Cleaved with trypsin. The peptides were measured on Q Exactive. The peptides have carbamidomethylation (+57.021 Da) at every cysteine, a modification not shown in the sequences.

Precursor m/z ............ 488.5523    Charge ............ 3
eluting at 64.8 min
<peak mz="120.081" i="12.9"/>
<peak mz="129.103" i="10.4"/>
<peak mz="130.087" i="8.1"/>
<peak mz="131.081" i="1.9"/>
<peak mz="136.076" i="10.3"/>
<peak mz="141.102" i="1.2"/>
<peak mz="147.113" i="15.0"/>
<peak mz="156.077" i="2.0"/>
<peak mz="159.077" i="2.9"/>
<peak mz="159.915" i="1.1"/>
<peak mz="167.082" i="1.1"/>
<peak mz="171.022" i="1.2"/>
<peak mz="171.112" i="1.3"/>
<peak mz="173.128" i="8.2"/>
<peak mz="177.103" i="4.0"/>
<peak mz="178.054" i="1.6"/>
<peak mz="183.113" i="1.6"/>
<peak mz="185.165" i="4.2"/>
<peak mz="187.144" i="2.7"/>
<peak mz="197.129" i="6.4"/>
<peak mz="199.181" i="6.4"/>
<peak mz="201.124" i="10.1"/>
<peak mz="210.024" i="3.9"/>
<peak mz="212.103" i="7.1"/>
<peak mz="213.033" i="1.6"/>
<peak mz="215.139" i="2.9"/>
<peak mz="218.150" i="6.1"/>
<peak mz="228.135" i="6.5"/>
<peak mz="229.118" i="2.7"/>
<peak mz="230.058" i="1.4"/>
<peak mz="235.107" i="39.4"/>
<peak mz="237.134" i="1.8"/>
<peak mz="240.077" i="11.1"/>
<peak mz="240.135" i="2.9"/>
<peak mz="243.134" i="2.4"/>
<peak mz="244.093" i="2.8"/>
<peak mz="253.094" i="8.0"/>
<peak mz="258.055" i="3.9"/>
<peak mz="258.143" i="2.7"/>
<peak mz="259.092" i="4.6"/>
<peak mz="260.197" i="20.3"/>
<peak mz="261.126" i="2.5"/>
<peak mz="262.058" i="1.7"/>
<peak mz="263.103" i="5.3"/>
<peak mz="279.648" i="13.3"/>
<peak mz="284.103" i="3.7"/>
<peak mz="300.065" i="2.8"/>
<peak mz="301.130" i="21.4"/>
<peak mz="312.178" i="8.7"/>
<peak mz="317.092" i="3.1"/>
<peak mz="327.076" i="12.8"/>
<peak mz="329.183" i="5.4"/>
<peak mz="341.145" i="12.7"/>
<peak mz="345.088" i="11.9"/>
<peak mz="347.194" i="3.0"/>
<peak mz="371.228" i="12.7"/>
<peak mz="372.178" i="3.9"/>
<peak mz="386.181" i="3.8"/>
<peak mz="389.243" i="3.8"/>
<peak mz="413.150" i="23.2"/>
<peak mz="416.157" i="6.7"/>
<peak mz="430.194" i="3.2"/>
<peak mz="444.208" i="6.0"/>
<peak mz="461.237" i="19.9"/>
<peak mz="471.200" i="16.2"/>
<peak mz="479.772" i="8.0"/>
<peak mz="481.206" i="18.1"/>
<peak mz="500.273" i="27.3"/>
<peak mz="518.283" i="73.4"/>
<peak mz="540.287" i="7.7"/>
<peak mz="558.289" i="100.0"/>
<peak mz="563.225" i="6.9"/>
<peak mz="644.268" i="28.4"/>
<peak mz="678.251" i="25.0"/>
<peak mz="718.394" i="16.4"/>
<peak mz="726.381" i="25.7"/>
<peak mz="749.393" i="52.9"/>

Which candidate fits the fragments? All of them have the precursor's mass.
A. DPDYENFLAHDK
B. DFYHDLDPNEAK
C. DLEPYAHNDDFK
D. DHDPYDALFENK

Answer: B (DFYHDLDPNEAK).

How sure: confident, 99%
Marked peaks:
- 120.081: imm. F
- 129.103: y1-H2O
- 130.087: y1-NH3
- 136.076: imm. Y
- 147.113: y1
- 201.124: y2-NH3
- 218.150: y2
- 235.107: a2
- 263.103: b2
- 279.648: y5(2+)
- 329.183: y3-H2O
- 341.145: int. PNE
- 347.194: y3
- 416.157: int. YHD
- 444.208: y4-NH3
- 461.237: y4
- 481.206: int. HDLD
- 558.289: y5
- 563.225: b4
- 678.251: b5